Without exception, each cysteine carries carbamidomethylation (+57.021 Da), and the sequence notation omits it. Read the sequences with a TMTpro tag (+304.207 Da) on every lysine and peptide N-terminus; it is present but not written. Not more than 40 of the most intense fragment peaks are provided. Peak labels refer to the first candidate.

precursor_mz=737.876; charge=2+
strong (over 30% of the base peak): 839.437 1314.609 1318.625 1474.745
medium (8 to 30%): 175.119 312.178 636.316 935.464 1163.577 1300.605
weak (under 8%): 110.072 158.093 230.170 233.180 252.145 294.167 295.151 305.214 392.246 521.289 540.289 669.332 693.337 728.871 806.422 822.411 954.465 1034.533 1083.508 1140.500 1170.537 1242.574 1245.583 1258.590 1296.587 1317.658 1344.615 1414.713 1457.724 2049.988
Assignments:
  110.072 imm(H)
  158.093 y1-NH3
  175.119 y1
  294.167 y2-H2O
  295.151 y2-NH3
  305.214 tag ion
  312.178 y2
  392.246 b1
  521.289 b2
  540.289 y4
  636.316 b3
  669.332 y5
  693.337 b4
  728.871 precursor-H2O^2
  806.422 b5
  822.411 y7-NH3
  839.437 y7
  935.464 b6
  954.465 y8
  1034.533 b7
  1083.508 y9
  1163.577 b8
  1474.745 precursor
Best candidate: SEDGIEVEHR
Conf.: 99%
Other possibilities: none close
PTMs: only the fixed ones
Share of listed intensity explained: 62%
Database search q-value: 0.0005
Species: Python bivittatus
Stretches of unproven order: none

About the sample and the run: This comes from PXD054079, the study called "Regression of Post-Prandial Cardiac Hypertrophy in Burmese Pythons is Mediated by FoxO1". Sample: Python bivittatus. Experimental condition: material: heart ventricle tissue; mixed: pooled feeding timepoints (TMT multiplex). Proteins were digested with trypsin. Source instrument: Q Exactive HF-X. Processing: isotope clusters collapsed and converted to charge 1; other peaks left as measured.